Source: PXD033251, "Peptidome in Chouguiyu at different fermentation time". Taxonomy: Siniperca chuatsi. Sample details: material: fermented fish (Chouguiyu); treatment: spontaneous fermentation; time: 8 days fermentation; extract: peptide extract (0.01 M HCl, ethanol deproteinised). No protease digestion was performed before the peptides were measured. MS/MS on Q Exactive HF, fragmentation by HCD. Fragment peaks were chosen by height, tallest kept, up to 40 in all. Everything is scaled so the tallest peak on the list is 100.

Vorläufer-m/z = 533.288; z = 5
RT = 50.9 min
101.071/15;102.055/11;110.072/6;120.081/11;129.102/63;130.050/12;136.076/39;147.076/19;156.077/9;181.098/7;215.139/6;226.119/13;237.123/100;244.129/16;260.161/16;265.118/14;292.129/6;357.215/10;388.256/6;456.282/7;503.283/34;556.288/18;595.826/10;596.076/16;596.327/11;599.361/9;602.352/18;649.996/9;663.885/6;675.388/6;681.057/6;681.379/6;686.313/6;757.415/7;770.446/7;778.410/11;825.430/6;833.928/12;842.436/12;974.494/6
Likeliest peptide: TYQTEEDKKNVVRLQDLVDKLQ
Confidence: confident
Could also be: -
PTMs: none | Bonds covered: 11 of 21 | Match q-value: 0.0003 | Measured neutral mass: 2661.404 Da | Order not shown by the fragments: T1-Y2, T4-D7, N10-V11, V12-D16
Interpreted peaks:
  101.071 imm Q
  102.055 imm E
  130.050 y(1)-NH3
  136.076 imm Y
  147.076 y(1)
  237.123 a(2)
  244.129 int DK
  260.161 y(2)
  265.118 b(2)
  292.129 int YQ
  357.215 int DKL
  388.256 y(3)
  456.282 int LVDK
  503.283 y(4)
  599.361 y(15)(3+)
  602.352 y(5)
  649.996 b(16)(3+)
  663.885 y(11)(2+)
  757.415 y(19)(3+)
  770.446 y(13)(2+)
  974.494 b(16)(2+)